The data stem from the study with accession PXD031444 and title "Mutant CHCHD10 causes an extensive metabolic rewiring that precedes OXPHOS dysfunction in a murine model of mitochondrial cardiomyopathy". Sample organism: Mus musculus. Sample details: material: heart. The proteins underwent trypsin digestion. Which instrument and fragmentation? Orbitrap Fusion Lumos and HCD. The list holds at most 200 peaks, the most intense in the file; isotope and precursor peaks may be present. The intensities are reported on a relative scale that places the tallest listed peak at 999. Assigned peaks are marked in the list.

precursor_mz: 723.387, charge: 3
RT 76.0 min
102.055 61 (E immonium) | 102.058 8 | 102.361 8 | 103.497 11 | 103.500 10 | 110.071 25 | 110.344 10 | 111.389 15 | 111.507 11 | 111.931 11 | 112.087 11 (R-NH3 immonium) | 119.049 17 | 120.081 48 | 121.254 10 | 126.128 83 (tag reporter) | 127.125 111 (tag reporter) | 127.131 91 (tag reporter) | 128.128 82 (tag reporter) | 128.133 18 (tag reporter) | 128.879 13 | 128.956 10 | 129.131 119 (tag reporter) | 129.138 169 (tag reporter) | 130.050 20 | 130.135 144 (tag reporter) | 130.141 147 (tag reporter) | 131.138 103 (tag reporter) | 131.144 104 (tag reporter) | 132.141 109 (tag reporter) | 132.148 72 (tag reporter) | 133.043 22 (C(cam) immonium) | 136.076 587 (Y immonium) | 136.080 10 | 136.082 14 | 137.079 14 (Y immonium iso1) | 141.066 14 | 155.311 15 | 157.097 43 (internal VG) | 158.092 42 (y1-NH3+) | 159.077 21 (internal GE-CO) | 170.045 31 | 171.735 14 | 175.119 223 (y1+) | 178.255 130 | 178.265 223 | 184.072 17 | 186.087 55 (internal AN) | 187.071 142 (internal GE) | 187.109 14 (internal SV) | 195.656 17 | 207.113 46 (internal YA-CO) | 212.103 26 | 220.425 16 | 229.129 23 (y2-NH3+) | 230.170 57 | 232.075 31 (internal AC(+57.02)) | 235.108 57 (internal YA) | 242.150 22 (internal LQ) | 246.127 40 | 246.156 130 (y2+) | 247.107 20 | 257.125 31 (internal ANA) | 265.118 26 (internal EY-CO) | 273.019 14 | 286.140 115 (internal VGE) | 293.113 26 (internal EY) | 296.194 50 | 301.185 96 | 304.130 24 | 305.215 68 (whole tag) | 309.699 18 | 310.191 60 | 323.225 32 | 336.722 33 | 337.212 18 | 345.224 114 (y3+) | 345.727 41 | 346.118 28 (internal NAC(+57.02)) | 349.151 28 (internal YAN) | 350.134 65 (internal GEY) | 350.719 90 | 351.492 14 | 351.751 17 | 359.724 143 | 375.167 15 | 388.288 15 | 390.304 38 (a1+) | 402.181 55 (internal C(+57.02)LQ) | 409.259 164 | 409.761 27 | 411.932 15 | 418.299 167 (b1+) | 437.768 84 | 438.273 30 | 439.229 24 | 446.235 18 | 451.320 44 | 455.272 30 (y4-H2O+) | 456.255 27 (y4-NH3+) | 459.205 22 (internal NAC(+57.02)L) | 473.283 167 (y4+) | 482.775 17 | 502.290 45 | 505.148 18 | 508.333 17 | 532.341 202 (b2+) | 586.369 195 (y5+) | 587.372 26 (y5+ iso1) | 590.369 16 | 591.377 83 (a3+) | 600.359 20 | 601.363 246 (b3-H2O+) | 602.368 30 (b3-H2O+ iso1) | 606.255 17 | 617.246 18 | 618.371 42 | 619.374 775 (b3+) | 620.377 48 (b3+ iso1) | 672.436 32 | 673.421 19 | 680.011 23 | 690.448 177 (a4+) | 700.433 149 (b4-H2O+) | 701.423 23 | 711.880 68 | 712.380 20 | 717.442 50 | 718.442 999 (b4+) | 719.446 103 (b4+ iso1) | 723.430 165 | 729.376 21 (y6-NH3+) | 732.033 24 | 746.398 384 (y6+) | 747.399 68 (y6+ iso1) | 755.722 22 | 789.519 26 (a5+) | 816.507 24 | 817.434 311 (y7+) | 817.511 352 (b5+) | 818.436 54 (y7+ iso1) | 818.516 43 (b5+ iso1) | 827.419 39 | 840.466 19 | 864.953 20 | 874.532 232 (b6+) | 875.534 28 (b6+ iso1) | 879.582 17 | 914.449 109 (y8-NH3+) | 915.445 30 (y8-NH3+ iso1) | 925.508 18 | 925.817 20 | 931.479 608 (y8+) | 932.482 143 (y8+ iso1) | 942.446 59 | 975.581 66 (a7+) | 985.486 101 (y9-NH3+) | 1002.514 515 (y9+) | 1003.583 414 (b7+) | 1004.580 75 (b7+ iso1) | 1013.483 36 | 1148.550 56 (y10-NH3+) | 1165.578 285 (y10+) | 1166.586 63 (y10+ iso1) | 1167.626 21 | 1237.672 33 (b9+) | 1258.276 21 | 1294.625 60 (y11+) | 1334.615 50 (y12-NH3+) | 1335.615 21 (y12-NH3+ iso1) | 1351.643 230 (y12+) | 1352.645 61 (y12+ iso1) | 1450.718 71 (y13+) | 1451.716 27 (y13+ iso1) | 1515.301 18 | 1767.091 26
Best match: (+304.21)-LNSVVGEYANAC(+57.02)LQVAR (prob. 0.99)
PTMs: a TMTpro tag on the N-terminus and carbamidomethylation on C12
Molecular formula: C87[13C]7H155N25[15N]2O29S
Intensity explained: 80%
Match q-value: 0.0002
Taxon: Mus musculus
Neutral mass: 2167.139 Da
Order not fixed by the main ion series: none